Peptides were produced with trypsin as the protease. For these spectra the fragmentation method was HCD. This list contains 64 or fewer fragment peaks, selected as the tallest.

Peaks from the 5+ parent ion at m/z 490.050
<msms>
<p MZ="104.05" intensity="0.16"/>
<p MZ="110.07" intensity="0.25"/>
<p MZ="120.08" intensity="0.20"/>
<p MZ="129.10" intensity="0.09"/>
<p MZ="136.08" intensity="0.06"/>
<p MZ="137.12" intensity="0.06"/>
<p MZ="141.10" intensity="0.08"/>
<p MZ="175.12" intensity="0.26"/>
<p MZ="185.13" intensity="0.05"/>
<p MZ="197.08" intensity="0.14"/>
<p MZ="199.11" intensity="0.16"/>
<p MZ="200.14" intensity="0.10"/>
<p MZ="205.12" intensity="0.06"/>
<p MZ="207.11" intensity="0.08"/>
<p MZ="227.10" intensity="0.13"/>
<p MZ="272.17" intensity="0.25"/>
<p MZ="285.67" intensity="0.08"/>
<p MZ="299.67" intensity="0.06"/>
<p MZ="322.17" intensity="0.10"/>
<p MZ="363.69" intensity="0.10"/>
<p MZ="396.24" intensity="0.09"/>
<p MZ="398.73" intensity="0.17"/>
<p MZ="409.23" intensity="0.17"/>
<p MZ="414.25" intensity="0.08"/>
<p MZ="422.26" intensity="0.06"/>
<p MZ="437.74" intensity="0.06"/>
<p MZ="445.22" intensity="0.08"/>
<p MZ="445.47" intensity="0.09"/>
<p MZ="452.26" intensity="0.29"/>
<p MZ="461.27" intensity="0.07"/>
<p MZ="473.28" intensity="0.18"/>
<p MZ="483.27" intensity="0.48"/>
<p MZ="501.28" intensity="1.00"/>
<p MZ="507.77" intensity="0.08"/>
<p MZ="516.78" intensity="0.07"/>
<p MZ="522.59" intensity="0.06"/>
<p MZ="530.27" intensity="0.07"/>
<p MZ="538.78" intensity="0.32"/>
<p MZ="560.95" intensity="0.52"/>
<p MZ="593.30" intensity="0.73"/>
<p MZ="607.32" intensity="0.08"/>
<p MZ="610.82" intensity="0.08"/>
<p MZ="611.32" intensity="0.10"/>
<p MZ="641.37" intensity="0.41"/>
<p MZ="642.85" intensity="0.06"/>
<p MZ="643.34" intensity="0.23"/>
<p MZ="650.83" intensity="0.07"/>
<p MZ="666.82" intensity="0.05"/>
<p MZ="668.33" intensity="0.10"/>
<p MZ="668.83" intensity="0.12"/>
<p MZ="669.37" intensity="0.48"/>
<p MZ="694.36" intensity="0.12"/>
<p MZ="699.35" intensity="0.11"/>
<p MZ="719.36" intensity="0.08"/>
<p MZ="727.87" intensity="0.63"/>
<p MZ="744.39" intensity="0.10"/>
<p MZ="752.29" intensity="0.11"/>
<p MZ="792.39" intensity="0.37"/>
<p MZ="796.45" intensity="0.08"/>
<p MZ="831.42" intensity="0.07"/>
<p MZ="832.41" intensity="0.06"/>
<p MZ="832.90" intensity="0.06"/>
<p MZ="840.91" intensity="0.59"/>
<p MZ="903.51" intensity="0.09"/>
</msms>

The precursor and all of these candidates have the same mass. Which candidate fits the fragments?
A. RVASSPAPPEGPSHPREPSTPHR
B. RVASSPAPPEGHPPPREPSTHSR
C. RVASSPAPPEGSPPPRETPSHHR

A - RVASSPAPPEGPSHPREPSTPHR. Matching the b and y ions to the spectrum gives 17 for A, 11 for B and 12 for C.

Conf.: 90%
Annotated peaks: 501.28 -> b5+, 593.30 -> y16+++, 727.87 -> y13++, 840.91 -> y15++, 560.95 -> y15+++, 669.37 -> b7+, 483.27 -> b5-H2O+, 641.37 -> a7+, 792.39 -> y14++, 538.78 -> y9++, 175.12 -> y1+, 110.07 -> imm(H), 473.28 -> a5+, 409.23 -> y3+, 199.11 -> int. TP, 227.10 -> int. PE, 694.36 -> y6+, 699.35 -> y12++, 668.33 -> int. PREPST, 396.24 -> b4-H2O+, 719.36 -> y13-NH3++, 607.32 -> y10++, 414.25 -> b4+, 530.27 -> y9-NH3++, 650.83 -> y11++, 205.12 -> y3++, 299.67 -> b6++